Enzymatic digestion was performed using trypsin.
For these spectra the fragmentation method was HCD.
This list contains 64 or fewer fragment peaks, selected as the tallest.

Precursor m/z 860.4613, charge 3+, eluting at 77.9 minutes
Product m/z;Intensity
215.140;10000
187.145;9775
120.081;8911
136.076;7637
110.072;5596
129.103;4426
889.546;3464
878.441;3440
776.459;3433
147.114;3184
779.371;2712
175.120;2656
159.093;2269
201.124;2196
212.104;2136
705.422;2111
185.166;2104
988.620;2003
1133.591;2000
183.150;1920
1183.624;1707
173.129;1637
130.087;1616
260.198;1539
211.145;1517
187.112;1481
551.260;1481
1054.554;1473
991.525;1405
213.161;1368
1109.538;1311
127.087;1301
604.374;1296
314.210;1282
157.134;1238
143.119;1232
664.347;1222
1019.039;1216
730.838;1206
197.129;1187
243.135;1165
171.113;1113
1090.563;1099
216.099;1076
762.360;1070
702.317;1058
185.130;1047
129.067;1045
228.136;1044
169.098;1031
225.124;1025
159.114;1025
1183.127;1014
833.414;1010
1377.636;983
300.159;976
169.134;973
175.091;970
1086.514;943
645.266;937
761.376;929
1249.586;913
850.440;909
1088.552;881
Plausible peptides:
1. TLVSAAGESFTYQTLVIATGSTVLK + a sodium ion in place of a proton (+21.982 Da) (site open), strong, 90%
Precursor neutral mass: 2578.362 Da
Ion assignments: 120.081 -> immonium F, 129.067 -> internal-AG, 129.103 -> y1-H2O, 130.087 -> y1-NH3, 136.076 -> immonium Y, 147.114 -> y1, 157.134 -> internal-IA-CO, 173.129 -> internal-TV-CO, 185.130 -> internal-IA, 185.166 -> internal-LV-CO, 187.145 -> a2, 197.129 -> b2-H2O, 201.124 -> internal-TV, 213.161 -> internal-LV, 215.140 -> b2, 260.198 -> y2, 314.210 -> b3, 604.374 -> y6, 705.422 -> y7, 776.459 -> y8, 889.546 -> y9, 988.620 -> y10, 1019.039 -> y19++, 1054.554 -> y20++, 1086.514 -> b11, 1133.591 -> y22++, 1183.127 -> y23++, 1183.624 -> y23++ isotope, 1249.586 -> b12, 1377.636 -> b13